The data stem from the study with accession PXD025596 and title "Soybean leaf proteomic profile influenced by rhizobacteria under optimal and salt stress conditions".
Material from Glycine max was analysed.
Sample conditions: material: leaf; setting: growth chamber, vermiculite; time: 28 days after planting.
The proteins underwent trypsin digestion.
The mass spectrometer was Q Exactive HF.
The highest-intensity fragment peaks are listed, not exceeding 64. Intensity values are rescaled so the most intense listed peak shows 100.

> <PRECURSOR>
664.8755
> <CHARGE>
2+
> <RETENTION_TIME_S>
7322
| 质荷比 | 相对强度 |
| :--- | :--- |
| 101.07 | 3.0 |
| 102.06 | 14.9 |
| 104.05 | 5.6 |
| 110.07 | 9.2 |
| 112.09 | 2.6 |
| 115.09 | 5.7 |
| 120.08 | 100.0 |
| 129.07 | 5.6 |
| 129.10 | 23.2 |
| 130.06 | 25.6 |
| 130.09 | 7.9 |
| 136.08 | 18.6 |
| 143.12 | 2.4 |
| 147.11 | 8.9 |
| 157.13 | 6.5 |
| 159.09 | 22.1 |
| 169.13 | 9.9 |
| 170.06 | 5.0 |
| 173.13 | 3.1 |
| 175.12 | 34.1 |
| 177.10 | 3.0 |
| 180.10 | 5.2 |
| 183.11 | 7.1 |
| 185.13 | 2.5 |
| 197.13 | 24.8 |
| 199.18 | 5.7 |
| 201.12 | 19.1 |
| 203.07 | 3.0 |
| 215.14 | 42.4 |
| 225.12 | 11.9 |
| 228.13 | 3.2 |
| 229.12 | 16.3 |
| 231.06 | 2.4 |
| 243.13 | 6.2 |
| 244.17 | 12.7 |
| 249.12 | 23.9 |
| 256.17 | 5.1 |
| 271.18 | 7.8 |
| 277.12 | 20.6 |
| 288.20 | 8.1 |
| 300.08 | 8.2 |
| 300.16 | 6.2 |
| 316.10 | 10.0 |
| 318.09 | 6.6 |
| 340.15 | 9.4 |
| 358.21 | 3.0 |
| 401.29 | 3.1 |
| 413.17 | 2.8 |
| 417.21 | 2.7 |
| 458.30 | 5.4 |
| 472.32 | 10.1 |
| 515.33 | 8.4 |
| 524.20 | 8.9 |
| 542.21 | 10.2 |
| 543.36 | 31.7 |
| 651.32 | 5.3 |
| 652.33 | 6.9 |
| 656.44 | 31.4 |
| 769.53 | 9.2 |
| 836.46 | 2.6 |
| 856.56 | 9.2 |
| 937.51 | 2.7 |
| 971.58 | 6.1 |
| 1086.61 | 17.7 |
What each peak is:
- y_1, 175.12
- y_2, 288.20
- y_3, 401.29
- y_4, 472.32
- y_5, 543.36
- y_6, 656.44
- y_7, 769.53
- y_8, 856.56
- y_9, 971.58
- y_10, 1086.61
- b_2, 243.13
- y_2-NH3, 271.18
- b_2-H2O, 225.12
- b_3-H2O, 340.15
- b_5-H2O, 542.21
- a_1, 102.06
- a_2, 215.14
- internal-IAA, 256.17
- internal-DDS-H2O, 300.08
- internal-DDS, 318.09
- imm. R-NH3, 112.09
First choice: ELDDSLIAAIIR
Assignment confidence: 0.99
PTMs: none
Elemental formula: C58H101N15O20
Calculated mass: 1327.7347 Da
Bond coverage: 10 of 11
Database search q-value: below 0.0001